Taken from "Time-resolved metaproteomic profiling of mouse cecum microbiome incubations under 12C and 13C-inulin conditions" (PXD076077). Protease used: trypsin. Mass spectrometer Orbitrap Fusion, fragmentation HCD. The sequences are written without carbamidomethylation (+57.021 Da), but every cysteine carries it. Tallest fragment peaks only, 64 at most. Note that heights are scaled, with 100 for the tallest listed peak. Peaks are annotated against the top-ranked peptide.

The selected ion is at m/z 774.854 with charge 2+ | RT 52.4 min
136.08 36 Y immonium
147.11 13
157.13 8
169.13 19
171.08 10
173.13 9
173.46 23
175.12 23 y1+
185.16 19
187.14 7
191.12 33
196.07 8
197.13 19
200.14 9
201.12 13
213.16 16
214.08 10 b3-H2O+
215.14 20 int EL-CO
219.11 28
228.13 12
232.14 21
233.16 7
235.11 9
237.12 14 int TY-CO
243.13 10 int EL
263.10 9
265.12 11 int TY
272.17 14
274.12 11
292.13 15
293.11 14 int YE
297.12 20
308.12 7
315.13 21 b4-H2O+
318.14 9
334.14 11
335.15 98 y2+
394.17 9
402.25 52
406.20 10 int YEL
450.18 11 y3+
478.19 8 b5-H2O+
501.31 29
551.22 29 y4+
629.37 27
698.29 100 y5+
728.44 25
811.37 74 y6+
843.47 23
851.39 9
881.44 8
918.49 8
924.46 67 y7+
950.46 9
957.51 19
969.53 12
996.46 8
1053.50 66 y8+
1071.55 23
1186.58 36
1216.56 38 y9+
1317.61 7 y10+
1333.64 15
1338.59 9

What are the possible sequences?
{"GSSTYELIFTDCR": "secure, 99%"}